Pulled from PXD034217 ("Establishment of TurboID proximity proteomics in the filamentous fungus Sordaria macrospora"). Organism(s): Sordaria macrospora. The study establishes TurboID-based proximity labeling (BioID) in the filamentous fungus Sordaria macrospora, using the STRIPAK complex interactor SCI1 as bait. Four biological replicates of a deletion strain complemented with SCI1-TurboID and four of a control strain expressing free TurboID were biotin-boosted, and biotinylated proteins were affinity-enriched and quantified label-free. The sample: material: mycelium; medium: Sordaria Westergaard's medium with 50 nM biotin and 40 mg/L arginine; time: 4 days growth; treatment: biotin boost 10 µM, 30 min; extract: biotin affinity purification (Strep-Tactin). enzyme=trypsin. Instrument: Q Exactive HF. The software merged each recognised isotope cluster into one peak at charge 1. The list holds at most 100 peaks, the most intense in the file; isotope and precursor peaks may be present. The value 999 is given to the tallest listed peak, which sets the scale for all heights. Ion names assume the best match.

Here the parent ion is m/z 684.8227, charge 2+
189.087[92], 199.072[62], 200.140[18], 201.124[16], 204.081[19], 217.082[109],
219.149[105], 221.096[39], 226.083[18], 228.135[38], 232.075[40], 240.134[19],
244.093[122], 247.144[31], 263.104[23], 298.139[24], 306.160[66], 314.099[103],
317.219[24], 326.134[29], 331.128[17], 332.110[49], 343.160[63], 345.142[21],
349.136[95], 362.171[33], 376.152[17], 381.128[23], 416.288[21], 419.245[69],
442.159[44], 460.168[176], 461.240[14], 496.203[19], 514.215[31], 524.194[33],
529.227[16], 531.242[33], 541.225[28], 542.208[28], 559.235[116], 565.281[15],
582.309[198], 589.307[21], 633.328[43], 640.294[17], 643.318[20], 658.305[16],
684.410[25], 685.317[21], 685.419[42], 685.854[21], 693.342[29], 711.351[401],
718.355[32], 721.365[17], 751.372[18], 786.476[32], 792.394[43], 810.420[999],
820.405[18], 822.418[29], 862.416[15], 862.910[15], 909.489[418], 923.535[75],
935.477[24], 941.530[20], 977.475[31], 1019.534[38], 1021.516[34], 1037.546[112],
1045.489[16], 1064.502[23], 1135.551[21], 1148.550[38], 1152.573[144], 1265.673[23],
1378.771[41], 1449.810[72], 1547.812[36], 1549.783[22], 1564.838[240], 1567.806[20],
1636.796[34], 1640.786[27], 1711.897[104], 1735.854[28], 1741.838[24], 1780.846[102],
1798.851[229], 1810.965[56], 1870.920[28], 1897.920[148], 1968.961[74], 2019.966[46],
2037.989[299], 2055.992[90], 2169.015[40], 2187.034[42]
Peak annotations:
306.160	y2 +MR
419.245	y3 +L
582.309	y4 +Y
711.351	y5 +E
810.420	y6 +V
909.489	y7 +V
1037.546	y8 +Q
1152.573	y9 +D
217.082	b2 +DT
332.110	b3 +D
460.168	b4 +Q
559.235	b5 +V
658.305	b6 +V
565.281	y4-NH3
693.342	y5-H2O
1019.534	y8-H2O
1135.551	y9-NH3
199.072	b2-H2O
314.099	b3-H2O
442.159	b4-H2O
541.225	b5-H2O
542.208	b5-NH3
640.294	b6-H2O
1045.489	b9-H2O
189.087	a2
531.242	a5
200.140	internal QV-CO
228.135	internal QV
244.093	internal DQ
343.160	internal DQV
345.142	internal TDQ
Proposed sequence: DTDQVVEYLMR [very likely]
Modifications: none; Chemical formula: C58H93N15O21S; Precursor mass error: -6.0 ppm; Matched intensity: 53%; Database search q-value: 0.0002; Source protein: Pentafunctional AROM polypeptide (SMACR_02366, A0A8S8ZL03); Species: Sordaria macrospora; Precursor neutral mass: 1367.631 Da